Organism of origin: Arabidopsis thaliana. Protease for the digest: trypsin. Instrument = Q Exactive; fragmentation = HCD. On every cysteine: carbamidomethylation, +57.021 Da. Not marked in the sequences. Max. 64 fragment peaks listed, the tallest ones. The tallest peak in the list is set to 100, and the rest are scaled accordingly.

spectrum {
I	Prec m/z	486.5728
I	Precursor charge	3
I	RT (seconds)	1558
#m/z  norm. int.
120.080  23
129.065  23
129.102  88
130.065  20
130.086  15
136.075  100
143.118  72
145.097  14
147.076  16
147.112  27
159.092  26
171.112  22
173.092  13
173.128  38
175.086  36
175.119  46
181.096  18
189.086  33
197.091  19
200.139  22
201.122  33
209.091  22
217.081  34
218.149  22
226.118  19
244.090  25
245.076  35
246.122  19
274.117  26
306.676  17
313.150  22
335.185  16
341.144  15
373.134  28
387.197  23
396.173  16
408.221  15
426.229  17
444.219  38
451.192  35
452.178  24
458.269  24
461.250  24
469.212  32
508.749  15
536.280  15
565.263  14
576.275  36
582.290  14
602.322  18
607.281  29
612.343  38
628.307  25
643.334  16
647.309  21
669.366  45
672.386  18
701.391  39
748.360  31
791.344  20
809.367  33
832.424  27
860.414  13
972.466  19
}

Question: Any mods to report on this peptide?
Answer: Negative.

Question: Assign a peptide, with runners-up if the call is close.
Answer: {"QPDQLQTADGWAK": 0.99}

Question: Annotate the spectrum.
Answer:
  147.112 y1
  218.149 y2
  461.250 y4
  576.275 y5
  647.309 y6
  748.360 y7
  226.118 b2
  341.144 b3
  582.290 b5
  129.102 y1-H2O
  130.086 y1-NH3
  200.139 y2-H2O
  201.122 y2-NH3
  387.197 y3-NH3
  444.219 y4-NH3
  972.466 y9-NH3
  209.091 b2-NH3
  451.192 b4-H2O
  452.178 b4-NH3
  565.263 b5-NH3
  313.150 a3
  244.090 int. ADG
  159.092 Imm-W

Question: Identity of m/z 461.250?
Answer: Assignment for m/z 461.250: y4, i.e. the last 4 residues (GWAK), charge 1+.

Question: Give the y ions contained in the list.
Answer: y1, y2, y4, y5, y6 and y7.

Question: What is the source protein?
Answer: Photosystem I reaction center subunit XI, chloroplastic (PSAL, Q9SUI4), residues 177 to 189 (not unique: other genes encoding it, 1).